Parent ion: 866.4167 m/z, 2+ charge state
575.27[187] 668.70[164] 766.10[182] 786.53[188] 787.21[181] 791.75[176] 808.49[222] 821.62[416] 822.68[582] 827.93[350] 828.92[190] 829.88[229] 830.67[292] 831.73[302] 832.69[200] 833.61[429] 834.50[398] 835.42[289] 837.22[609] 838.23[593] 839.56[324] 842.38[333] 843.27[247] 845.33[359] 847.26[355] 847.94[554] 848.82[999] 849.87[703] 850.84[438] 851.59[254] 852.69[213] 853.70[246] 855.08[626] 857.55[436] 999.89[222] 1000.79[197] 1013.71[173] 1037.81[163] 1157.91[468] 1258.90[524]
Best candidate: MAEAATN[+0.9840]GGAAAVAETPAK (speculative)
Precursor neutral mass: 1730.819 Da
Explained peaks:
1157.91 y13
1258.90 y14
575.27 b6
786.53 y8 or b9-H2O

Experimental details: This one is from Selaginella moellendorffii. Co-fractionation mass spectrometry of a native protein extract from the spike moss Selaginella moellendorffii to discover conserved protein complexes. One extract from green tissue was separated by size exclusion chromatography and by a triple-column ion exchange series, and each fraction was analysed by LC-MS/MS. Sample conditions: run type: fraction series; material: green tissue; extract: native protein extract, size exclusion chromatography; fraction: SEC fraction 20. The protease here was trypsin. Tandem mass spectra were obtained on Orbitrap Fusion Lumos. Fragment masses are of low resolution, good to about 0.5 m/z.